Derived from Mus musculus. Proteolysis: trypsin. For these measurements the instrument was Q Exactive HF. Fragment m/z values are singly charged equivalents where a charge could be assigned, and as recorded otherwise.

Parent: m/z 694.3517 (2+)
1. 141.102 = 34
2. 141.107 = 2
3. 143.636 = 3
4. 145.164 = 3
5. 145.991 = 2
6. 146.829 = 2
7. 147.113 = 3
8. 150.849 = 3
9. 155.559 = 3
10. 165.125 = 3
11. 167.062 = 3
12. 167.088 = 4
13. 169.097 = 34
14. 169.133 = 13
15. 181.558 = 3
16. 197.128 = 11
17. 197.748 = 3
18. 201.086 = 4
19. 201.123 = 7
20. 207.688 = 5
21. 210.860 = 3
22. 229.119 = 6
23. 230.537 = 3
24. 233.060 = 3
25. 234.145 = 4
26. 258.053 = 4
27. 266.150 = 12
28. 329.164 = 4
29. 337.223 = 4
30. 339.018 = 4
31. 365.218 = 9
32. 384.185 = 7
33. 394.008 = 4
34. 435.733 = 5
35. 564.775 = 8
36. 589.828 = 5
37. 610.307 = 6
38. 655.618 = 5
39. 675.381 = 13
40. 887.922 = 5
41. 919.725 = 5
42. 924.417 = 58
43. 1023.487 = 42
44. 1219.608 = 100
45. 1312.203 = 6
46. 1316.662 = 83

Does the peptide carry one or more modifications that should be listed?
No reportable modification.

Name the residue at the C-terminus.
Lysine, symbol K.

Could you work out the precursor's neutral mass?
In daltons, 1386.689, from (m/z − 1.00728) × 2.

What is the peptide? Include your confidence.
APPVVGGFNSNGGSK, 99%

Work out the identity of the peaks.
m/z 141.102: a2
m/z 147.113: y1
m/z 169.097: b2
m/z 169.133: internal PV-28
m/z 197.128: internal PV
m/z 234.145: y2
m/z 266.150: b3
m/z 337.223: a4
m/z 365.218: b4
m/z 610.307: y13^2+
m/z 924.417: y10
m/z 1023.487: y11
m/z 1219.608: y13
m/z 1316.662: y14

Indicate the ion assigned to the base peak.
The peak at m/z 1219.608 belongs to y13, i.e. the last 13 residues (PVVGGFNSNGGSK), charge 1+.

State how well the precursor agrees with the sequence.
Calc. m/z 694.3519, error -0.2 ppm.

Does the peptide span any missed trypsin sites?
No missed cleavages.